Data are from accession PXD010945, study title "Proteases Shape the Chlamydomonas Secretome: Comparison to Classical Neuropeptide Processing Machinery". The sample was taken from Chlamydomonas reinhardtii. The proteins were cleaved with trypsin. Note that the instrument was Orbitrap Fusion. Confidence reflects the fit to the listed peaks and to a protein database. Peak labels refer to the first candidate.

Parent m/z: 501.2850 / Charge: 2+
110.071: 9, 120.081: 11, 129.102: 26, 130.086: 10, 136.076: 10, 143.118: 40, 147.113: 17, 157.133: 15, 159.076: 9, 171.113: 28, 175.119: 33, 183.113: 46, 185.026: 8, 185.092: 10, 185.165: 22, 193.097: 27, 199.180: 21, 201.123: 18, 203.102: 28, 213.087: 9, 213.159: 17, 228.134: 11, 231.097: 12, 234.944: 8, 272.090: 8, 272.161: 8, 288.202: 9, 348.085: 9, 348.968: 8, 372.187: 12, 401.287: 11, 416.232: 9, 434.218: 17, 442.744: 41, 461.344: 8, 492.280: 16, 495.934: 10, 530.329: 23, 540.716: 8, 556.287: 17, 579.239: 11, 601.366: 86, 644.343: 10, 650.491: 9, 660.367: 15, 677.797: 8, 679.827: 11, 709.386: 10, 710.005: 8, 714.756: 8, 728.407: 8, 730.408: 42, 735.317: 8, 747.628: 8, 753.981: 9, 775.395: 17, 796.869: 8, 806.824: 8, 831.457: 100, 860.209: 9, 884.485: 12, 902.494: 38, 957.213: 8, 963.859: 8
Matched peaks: 175.119 (y1 +R), 288.202 (y2 +L), 401.287 (y3 +L), 530.329 (y4 +E), 601.366 (y5 +A), 730.408 (y6 +E), 831.457 (y7 +T), 416.232 (y7(2+)), 902.494 (y8 +A), 171.113 (b2 +VA), 272.161 (b3 +T), 884.485 (y8-H2O), 442.744 (y8-H2O(2+)), 143.118 (a2), 492.280 (precursor-H2O(2+)), 203.102 (int. TE-CO), 213.087 (int. TE-H2O), 231.097 (int. TE)
Proposed sequence: VATEAELLR
Match confidence: very strong, 99%
Precursor error: +0.1 ppm; Matched intensity: 49%; Backbone bonds with an ion: 8 of 8; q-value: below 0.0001; Order not shown by the fragments: none